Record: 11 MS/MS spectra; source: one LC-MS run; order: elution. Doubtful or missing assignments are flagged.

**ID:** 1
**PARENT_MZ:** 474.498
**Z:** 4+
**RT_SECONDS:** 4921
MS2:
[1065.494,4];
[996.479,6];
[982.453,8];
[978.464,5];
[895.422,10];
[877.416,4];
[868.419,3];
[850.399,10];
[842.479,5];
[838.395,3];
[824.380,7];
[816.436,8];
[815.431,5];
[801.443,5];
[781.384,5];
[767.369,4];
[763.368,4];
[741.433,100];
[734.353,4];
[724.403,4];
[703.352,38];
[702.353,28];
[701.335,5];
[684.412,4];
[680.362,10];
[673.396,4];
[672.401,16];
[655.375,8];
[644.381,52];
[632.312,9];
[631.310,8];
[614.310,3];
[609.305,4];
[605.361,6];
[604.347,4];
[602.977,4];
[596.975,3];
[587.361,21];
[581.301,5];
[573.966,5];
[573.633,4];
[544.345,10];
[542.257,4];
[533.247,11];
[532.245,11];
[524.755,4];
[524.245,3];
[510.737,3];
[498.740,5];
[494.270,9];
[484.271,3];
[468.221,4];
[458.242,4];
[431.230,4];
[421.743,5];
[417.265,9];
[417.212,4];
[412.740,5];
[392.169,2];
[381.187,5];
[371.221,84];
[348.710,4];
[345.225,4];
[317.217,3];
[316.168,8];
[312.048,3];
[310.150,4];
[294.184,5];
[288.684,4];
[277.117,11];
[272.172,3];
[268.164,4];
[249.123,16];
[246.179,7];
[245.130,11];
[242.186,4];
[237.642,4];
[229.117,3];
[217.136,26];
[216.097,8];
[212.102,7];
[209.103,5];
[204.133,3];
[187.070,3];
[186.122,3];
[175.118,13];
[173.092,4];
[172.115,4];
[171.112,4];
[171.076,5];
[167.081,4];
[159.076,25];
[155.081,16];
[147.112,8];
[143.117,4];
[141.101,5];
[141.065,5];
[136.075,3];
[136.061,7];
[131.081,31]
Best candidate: ASATAHIGETNTPGLGGK[Carbamidomethyl]R
Est. probability: 40%
Labelled peaks:
175.118 → y1+
237.642 → y4++
587.361 → y5+
294.184 → y5++
644.381 → y6+
741.433 → y7+
371.221 → y7++
842.479 → y8+
421.743 → y8++
159.076 → b2+
838.395 → b9+
724.403 → y7-NH3+
412.740 → y8-H2O++
141.065 → b2-H2O+
212.102 → b3-H2O+
702.353 → b15-H2O++
131.081 → a2+
143.117 → internal IG-CO
155.081 → internal PG
171.112 → internal IG
173.092 → internal AT
187.070 → internal GE
209.103 → internal AH
216.097 → internal TN
268.164 → internal PGL
310.150 → internal TAH
381.187 → internal ATAH

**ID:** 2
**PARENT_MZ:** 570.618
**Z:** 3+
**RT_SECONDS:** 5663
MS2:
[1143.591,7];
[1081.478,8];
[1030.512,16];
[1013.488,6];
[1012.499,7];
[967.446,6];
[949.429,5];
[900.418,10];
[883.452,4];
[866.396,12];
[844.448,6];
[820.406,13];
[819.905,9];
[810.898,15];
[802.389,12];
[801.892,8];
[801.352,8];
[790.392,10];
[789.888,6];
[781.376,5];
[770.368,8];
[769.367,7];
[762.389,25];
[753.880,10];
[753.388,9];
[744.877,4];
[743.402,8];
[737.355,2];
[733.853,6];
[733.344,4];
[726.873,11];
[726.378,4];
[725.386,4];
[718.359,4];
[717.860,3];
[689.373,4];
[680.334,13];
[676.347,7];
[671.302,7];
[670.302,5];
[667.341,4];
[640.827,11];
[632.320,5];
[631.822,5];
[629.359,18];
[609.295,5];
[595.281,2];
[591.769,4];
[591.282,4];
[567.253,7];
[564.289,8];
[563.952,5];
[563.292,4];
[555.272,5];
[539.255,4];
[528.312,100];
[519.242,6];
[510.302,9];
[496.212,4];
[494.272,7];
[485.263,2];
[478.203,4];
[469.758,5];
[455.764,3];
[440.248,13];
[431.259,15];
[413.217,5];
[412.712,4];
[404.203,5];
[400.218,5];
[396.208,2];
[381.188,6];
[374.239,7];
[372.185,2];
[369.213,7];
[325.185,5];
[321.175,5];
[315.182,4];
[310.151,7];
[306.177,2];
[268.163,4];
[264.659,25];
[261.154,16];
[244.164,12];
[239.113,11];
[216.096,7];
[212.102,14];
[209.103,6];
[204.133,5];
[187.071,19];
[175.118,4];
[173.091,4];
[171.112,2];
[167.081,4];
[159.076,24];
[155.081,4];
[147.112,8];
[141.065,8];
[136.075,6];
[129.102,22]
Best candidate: AS[Formyl]ATAHIGETNTPGLGGK
Est. probability: 75%
Runners-up: ASAT[Formyl]AHIGETNTPGLGGK (10%)
Labelled peaks (best match):
147.112 → y1+
204.133 → y2+
261.154 → y3+
374.239 → y4+
431.259 → y5+
528.312 → y6+
264.659 → y6++
629.359 → y7+
315.182 → y7++
743.402 → y8+
844.448 → y9+
1030.512 → y11+
1143.591 → y12+
640.827 → y13++
676.347 → y14++
726.873 → y15++
762.389 → y16++
819.905 → y17++
187.071 → b2+
567.253 → b6+
680.334 → b7+
737.355 → b8+
866.396 → b9+
967.446 → b10+
1081.478 → b11+
591.769 → b12++
129.102 → y1-H2O+
306.177 → y7-H2O++
725.386 → y8-H2O+
726.378 → y8-NH3+
1012.499 → y11-H2O+
1013.488 → y11-NH3+
563.292 → y12-H2O++
631.822 → y13-H2O++
632.320 → y13-NH3++
667.341 → y14-H2O++
718.359 → y15-NH3++
753.388 → y16-H2O++
753.880 → y16-NH3++
810.898 → y17-H2O++
949.429 → b10-H2O+
159.076 → a2+
539.255 → a6+
155.081 → internal PG
171.112 → internal IG
173.091 → internal AT
209.103 → internal AH
216.096 → internal TN
268.163 → internal PGL
310.151 → internal TAH
325.185 → internal PGLG
369.213 → internal TPGL
381.188 → internal ATAH
820.406 → y17++ isotope

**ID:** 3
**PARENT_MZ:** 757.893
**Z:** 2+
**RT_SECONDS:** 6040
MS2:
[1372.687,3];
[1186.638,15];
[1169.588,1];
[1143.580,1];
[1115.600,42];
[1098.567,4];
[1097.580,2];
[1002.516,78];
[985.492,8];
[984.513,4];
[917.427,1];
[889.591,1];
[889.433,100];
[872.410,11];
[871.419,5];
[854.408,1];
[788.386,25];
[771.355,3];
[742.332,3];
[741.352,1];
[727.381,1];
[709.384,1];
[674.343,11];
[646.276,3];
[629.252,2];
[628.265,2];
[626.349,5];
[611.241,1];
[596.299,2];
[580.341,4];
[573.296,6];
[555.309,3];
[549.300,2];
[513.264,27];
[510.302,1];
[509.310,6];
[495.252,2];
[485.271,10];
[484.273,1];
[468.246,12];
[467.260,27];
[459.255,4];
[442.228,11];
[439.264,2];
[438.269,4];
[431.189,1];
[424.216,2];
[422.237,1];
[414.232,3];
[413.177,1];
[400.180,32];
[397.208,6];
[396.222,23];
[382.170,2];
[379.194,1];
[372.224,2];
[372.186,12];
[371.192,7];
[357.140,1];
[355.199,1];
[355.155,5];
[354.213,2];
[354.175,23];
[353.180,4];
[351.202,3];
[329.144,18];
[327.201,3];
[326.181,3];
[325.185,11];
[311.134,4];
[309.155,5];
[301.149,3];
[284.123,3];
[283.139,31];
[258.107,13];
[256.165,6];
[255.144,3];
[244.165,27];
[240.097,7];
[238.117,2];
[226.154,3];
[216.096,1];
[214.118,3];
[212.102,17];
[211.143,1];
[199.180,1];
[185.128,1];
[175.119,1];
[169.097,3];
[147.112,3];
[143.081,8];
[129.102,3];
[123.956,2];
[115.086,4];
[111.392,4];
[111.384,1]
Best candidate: AAS[Formyl]AALITNTNSQPK
Est. probability: 90%
Matched intensity: 68% | Order not shown by the fragments: none
Labelled peaks:
147.112 → y1+
244.165 → y2+
372.224 → y3+
459.255 → y4+
573.296 → y5+
674.343 → y6+
788.386 → y7+
889.433 → y8+
1002.516 → y9+
1115.600 → y10+
1186.638 → y11+
143.081 → b2+
258.107 → b3+
329.144 → b4+
400.180 → b5+
513.264 → b6+
626.349 → b7+
129.102 → y1-H2O+
226.154 → y2-H2O+
354.213 → y3-H2O+
355.199 → y3-NH3+
442.228 → y4-NH3+
771.355 → y7-NH3+
871.419 → y8-H2O+
872.410 → y8-NH3+
984.513 → y9-H2O+
985.492 → y9-NH3+
1097.580 → y10-H2O+
1098.567 → y10-NH3+
549.300 → y10-H2O++
240.097 → b3-H2O+
311.134 → b4-H2O+
382.170 → b5-H2O+
495.252 → b6-H2O+
709.384 → b8-H2O+
115.086 → a2+
301.149 → a4+
372.186 → a5+
485.271 → a6+
185.128 → internal AL
216.096 → internal TN
256.165 → internal AAL
371.192 → internal S[Formyl]AAL
431.189 → internal TNTN

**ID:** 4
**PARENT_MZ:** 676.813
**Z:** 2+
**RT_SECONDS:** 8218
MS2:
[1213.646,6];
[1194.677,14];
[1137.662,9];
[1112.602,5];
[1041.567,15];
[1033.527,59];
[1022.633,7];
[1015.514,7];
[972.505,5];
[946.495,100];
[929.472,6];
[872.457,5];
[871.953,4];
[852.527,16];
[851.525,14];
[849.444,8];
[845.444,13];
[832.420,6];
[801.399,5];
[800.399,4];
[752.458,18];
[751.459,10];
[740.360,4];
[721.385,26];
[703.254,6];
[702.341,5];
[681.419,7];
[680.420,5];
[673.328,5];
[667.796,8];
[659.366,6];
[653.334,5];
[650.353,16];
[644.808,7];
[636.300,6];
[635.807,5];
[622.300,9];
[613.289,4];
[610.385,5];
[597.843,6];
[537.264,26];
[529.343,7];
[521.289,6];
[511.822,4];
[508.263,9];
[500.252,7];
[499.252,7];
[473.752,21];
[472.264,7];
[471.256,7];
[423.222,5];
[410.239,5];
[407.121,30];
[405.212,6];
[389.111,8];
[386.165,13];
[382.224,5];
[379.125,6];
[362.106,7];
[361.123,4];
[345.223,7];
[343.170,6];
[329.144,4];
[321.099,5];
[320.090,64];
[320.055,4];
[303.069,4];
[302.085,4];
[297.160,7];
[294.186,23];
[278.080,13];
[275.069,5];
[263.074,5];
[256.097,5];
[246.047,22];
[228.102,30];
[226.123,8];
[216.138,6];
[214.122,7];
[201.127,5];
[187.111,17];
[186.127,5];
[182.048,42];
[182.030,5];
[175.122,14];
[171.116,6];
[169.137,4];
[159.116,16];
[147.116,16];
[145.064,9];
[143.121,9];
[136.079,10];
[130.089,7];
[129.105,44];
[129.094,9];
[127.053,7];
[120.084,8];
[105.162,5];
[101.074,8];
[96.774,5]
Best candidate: [Carbamidomethyl]-DM[Oxidation]SPQALNEFK
Est. probability: 70%
Runners-up: D[Carbamidomethyl]M[Oxidation]SPQALNEFK (20%)
Labelled peaks (best match):
423.222 → y3+
537.264 → y4+
650.353 → y5+
721.385 → y6+
849.444 → y7+
946.495 → y8+
473.752 → y8++
1033.527 → y9+
320.090 → b2+
407.121 → b3+
405.212 → y3-H2O+
832.420 → y7-NH3+
929.472 → y8-NH3+
1015.514 → y9-H2O+
508.263 → y9-H2O++
389.111 → b3-H2O+
379.125 → a3+
644.808 → p-CH4SO++
410.239 → internal PQAL

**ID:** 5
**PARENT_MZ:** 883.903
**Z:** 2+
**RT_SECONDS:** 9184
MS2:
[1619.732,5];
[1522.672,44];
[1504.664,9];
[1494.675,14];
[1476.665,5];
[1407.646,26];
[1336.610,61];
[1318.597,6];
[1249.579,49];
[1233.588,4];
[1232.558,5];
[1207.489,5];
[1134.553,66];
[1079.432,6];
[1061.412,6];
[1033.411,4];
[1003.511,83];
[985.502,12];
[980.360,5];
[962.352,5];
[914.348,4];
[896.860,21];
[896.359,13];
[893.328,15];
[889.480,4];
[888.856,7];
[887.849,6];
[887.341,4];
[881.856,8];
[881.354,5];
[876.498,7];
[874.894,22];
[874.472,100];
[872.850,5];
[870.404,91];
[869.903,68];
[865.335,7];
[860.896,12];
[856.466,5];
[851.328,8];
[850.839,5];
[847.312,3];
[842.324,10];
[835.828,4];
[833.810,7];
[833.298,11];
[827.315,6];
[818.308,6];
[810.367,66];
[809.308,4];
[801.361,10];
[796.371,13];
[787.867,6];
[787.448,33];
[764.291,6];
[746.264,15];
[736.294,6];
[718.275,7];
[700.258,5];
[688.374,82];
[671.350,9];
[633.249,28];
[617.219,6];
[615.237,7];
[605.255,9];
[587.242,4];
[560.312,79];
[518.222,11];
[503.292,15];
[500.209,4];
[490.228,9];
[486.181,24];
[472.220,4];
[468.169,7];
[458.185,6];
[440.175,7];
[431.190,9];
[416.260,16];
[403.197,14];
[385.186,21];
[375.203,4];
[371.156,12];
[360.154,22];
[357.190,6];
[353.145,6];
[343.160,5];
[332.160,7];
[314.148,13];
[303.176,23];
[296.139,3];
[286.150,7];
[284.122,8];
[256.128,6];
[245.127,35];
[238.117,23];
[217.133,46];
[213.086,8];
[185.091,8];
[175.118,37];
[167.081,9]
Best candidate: FPS[Formyl]ASDMESVQGSIQR
Est. probability: 90%
Matched intensity: 68% | Order not shown by the fragments: none
Labelled peaks:
175.118 → y1+
303.176 → y2+
416.260 → y3+
503.292 → y4+
560.312 → y5+
688.374 → y6+
874.472 → y8+
1003.511 → y9+
1134.553 → y10+
1249.579 → y11+
1336.610 → y12+
1407.646 → y13+
1522.672 → y14+
1619.732 → y15+
810.367 → y15++
245.127 → b2+
360.154 → b3+
431.190 → b4+
518.222 → b5+
633.249 → b6+
764.291 → b7+
893.328 → b8+
980.360 → b9+
1079.432 → b10+
1207.489 → b11+
286.150 → y2-NH3+
671.350 → y6-NH3+
856.466 → y8-H2O+
985.502 → y9-H2O+
1232.558 → y11-NH3+
1318.597 → y12-H2O+
1504.664 → y14-H2O+
801.361 → y15-H2O++
500.209 → b5-H2O+
615.237 → b6-H2O+
962.352 → b9-H2O+
1061.412 → b10-H2O+
217.133 → a2+
332.160 → a3+
403.197 → a4+
490.228 → a5+
605.255 → a6+
736.294 → a7+
865.335 → a8+
874.894 → p-H2O++
185.091 → internal PS[Formyl]-CO
213.086 → internal PS[Formyl]
284.122 → internal PS[Formyl]A
371.156 → internal PS[Formyl]AS
486.181 → internal PS[Formyl]ASD
617.219 → internal PS[Formyl]ASDM

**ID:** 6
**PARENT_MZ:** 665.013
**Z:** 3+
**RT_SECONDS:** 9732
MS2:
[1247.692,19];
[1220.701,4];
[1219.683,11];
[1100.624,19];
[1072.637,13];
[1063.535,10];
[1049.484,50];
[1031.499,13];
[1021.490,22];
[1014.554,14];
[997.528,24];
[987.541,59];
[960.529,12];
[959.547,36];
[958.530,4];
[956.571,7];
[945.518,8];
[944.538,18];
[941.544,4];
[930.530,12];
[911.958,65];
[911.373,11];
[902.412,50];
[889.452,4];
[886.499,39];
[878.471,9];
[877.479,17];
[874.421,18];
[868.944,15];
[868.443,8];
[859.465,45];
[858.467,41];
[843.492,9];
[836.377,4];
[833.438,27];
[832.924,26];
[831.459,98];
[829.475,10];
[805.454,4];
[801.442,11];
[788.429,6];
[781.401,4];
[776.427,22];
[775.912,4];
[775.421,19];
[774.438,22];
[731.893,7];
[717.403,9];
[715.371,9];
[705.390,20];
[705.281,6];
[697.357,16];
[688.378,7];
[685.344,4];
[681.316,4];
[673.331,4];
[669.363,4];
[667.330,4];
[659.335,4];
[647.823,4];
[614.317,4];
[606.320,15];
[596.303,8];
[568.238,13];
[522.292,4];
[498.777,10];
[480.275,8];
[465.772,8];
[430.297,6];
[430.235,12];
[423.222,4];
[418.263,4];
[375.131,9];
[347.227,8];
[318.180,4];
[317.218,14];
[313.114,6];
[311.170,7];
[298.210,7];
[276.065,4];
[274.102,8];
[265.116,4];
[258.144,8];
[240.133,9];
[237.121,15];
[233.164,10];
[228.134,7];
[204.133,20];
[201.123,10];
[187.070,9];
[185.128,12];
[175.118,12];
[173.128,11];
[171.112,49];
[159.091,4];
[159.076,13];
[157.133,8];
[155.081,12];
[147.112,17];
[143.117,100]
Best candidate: K[Formyl]AVSADSSGAFIGGGELASLK
Est. probability: 70%
Runners-up: KAVSADSS[Formyl]GAFIGGGELASLK (15%)
Labelled peaks (best match):
147.112 → y1+
347.227 → y3+
418.263 → y4+
717.403 → y7+
774.438 → y8+
831.459 → y9+
944.538 → y10+
1219.683 → y13+
697.357 → y15++
228.134 → b2+
902.412 → b10+
1049.484 → b11+
667.330 → b15++
201.123 → y4-NH3++
688.378 → y15-H2O++
781.401 → y17-H2O++
1031.499 → b11-H2O+
874.421 → a10+
1021.490 → a11+
659.335 → p-NH3+++
240.133 → internal AVS-H2O
258.144 → internal AVS
274.102 → internal SAD
318.180 → internal FIG

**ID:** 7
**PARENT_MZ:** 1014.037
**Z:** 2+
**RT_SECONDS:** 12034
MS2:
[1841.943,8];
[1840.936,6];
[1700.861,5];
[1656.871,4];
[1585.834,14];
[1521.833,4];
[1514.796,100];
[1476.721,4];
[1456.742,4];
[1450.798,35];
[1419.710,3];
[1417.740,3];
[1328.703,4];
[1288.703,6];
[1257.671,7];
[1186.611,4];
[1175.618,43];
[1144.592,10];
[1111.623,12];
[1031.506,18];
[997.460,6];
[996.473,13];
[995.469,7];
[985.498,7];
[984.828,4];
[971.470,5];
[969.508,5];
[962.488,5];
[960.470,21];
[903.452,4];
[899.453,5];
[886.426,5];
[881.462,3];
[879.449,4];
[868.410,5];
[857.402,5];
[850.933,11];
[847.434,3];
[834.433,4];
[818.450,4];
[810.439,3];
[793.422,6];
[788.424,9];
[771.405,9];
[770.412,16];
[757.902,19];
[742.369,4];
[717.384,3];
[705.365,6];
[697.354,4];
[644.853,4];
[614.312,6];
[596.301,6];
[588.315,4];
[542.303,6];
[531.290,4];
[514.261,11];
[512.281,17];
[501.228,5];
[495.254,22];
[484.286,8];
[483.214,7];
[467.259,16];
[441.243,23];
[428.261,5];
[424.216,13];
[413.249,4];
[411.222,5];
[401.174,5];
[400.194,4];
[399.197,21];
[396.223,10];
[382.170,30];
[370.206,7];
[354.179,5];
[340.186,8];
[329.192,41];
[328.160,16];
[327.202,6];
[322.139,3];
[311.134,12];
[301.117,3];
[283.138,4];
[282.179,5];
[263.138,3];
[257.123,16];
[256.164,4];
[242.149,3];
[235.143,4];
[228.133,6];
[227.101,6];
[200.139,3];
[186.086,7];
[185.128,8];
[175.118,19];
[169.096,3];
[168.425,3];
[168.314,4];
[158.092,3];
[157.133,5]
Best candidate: AIANAAPELPLM[Oxidation]LYNVPGR selected as M+1
Est. probability: 98%
Matched intensity: 57% | Order not shown by the fragments: A1-I2, P10-M12, P17-G18
Labelled peaks:
175.118 → y1+
329.192 → y3+
428.261 → y4+
542.303 → y5+
705.365 → y6+
818.450 → y7+
1175.618 → y10+
588.315 → y10++
1288.703 → y11+
644.853 → y11++
1417.740 → y12+
1514.796 → y13+
757.902 → y13++
1585.834 → y14+
793.422 → y14++
1656.871 → y15+
1841.943 → y17+
185.128 → b2+
256.164 → b3+
370.206 → b4+
441.243 → b5+
512.281 → b6+
158.092 → y1-NH3+
1111.623 → y10-CH4SO+
1450.798 → y13-CH4SO+
1521.833 → y14-CH4SO+
969.508 → y18-NH3++
424.216 → b5-NH3+
495.254 → b6-NH3+
834.433 → b9-NH3+
157.133 → a2+
413.249 → a5+
484.286 → a6+
169.096 → internal AP
186.086 → internal AN
227.101 → internal PE
257.123 → internal ANA
328.160 → internal ANAA
340.186 → internal PEL
354.179 → internal NAAP
411.222 → internal APEL
697.354 → internal PELPLM[Oxidation]

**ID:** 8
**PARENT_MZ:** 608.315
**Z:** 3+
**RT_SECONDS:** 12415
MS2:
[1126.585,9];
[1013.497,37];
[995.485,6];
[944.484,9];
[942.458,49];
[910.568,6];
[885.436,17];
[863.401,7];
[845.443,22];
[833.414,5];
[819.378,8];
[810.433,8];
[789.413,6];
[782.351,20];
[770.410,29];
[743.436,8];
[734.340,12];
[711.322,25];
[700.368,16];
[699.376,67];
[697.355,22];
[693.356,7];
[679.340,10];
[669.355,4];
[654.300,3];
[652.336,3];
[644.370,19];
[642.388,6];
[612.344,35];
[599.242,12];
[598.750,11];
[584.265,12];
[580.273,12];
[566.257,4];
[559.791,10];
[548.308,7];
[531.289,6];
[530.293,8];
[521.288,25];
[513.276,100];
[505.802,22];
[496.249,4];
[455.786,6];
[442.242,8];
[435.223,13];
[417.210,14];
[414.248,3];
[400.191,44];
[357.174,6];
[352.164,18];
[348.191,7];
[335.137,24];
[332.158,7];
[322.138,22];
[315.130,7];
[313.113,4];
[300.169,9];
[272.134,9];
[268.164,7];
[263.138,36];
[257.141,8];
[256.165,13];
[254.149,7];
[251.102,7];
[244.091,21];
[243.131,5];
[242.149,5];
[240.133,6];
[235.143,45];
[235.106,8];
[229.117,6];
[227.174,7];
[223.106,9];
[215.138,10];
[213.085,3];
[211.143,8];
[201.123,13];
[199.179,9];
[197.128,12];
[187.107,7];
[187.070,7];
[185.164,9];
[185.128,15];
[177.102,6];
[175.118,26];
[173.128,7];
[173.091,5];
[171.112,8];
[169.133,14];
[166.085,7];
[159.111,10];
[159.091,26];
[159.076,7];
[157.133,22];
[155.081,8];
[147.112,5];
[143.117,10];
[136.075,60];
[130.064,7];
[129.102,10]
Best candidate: YVSYALLAGDASVLQD[Dehydrated]R
Est. probability: 90%
Matched intensity: 58% | Order not shown by the fragments: Y1-V2, S3-A5
Labelled peaks:
175.118 → y1+
272.134 → y2+
400.191 → y3+
513.276 → y4+
257.141 → y4++
612.344 → y5+
699.376 → y6+
770.410 → y7+
885.436 → y8+
942.458 → y9+
1013.497 → y10+
1126.585 → y11+
263.138 → b2+
584.265 → b5+
697.355 → b6+
810.433 → b7+
496.249 → y4-NH3+
995.485 → y10-H2O+
332.158 → b3-H2O+
566.257 → b5-H2O+
679.340 → b6-H2O+
235.143 → a2+
669.355 → a6+
157.133 → internal AL-CO
159.076 → internal AS
159.111 → internal VS-CO
185.128 → internal AL
187.070 → internal DA
187.107 → internal VS
199.179 → internal LL-CO
223.106 → internal SY-CO
227.174 → internal LL
235.106 → internal YA
242.149 → internal LQ
244.091 → internal AGD
251.102 → internal SY
315.130 → internal AGDA
322.138 → internal SYA
348.191 → internal YAL
357.174 → internal LAGD
435.223 → internal SYAL
136.075 → imm(Y)

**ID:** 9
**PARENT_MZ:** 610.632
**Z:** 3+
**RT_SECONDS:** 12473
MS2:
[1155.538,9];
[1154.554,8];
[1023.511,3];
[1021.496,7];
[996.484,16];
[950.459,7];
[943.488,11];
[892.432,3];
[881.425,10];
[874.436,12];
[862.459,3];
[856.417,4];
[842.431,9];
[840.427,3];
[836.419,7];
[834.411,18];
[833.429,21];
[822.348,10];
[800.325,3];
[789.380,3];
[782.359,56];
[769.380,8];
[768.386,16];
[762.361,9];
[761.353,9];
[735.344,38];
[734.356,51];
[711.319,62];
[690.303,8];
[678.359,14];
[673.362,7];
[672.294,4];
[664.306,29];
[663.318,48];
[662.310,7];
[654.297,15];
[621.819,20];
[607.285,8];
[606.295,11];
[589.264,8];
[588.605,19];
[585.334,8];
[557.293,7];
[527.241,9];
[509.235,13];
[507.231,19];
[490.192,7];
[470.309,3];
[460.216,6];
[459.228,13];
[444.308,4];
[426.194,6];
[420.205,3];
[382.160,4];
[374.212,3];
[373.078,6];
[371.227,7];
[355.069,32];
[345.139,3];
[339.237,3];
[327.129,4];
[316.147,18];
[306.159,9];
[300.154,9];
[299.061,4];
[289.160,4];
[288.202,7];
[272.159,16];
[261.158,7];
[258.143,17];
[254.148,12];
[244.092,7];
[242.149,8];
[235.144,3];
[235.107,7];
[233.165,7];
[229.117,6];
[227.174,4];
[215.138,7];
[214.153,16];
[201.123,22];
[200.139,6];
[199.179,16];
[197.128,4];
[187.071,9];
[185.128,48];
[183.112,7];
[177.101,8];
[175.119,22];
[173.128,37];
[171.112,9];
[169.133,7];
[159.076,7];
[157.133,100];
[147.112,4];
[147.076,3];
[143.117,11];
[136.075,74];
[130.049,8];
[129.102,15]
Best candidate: ALSID[Carbamidomethyl]AGTYVAGFSNMR
Est. probability: 60%
Labelled peaks:
175.119 → y1+
306.159 → y2+
420.205 → y3+
507.231 → y4+
654.297 → y5+
711.319 → y6+
782.359 → y7+
881.425 → y8+
185.128 → b2+
272.159 → b3+
557.293 → b5+
254.148 → b3-H2O+
768.386 → b8-H2O+
157.133 → a2+
136.075 → imm(Y)

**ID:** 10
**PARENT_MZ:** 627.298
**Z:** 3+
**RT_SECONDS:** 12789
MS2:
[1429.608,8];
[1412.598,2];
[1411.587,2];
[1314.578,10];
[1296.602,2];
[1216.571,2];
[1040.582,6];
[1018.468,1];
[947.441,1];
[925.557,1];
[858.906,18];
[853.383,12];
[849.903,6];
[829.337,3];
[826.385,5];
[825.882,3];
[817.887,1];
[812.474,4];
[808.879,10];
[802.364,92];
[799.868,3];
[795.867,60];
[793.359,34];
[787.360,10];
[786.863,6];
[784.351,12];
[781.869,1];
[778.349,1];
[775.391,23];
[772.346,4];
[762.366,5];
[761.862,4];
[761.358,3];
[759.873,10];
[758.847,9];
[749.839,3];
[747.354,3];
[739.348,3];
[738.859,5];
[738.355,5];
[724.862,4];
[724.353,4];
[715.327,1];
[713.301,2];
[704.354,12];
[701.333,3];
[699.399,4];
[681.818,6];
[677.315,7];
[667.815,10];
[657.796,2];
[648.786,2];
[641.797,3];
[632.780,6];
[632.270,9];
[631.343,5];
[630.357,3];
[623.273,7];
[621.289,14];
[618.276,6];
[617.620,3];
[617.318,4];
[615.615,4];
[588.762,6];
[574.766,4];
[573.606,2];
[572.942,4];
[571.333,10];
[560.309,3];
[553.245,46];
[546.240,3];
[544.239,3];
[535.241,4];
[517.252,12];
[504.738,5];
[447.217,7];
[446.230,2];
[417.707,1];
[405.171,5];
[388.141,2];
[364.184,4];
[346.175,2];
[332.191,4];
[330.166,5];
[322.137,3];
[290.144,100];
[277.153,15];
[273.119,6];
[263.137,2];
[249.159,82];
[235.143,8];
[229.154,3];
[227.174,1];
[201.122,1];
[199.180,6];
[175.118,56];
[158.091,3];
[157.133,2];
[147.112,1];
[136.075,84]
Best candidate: no reliable match

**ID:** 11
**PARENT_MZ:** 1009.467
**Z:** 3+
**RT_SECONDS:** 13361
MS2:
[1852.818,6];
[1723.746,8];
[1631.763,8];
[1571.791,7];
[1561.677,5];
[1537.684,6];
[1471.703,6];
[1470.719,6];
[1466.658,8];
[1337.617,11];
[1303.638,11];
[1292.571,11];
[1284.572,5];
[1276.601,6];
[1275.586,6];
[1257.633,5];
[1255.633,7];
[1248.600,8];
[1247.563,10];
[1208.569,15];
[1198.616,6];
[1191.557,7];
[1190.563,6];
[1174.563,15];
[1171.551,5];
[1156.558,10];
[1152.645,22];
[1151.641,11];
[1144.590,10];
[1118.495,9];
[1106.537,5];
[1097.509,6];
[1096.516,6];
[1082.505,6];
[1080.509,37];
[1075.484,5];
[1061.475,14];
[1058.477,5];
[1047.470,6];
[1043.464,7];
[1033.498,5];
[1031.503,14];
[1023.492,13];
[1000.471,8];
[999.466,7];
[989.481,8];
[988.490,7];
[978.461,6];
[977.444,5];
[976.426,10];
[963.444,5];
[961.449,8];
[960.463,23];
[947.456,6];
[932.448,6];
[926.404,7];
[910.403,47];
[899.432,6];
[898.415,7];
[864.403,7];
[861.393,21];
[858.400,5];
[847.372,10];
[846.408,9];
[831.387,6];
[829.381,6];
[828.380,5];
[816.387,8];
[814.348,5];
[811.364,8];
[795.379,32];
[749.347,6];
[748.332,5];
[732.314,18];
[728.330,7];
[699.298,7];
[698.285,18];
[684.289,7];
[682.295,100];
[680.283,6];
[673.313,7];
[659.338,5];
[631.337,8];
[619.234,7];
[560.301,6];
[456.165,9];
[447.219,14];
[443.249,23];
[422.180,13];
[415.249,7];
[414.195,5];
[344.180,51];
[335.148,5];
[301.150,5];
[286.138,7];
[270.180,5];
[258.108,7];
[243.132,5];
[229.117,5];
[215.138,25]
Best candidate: no peptide assigned

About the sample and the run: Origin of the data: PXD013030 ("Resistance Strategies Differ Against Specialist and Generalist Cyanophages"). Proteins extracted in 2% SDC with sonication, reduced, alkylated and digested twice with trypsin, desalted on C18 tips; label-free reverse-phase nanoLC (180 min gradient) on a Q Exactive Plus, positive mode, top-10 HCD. Conditions of this sample: organism: Synechococcus; treatment: cyanophage infection. The proteins were cleaved with trypsin. Peptide fragmentation: HCD.